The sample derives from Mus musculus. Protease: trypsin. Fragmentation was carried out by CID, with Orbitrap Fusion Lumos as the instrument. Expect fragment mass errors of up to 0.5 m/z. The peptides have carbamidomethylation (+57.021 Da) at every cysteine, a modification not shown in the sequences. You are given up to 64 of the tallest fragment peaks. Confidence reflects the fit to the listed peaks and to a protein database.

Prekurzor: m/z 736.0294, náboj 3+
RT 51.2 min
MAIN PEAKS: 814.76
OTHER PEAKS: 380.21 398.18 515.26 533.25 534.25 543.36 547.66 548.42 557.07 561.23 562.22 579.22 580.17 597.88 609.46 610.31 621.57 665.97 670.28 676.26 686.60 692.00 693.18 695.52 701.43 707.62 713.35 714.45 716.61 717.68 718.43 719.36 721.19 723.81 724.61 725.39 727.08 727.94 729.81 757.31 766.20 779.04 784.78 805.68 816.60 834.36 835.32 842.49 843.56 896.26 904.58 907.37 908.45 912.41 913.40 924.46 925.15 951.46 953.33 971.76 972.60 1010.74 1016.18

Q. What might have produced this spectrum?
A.
1. EGDGGYPVTIPGPHLPVSEER (confident, 99%)

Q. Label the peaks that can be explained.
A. y11++ 609.46, y12++ +I 665.97, y14++ +VT 766.20, y15++ +P 814.76, y16++ +Y 896.26, y17++ +G 924.46, b6+ 579.22, b5-H2O+ 398.18, b6+ iso1 580.17

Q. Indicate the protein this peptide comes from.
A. Rho guanine nucleotide exchange factor 12 (Arhgef12, Q8R4H2), residues 1227 to 1247.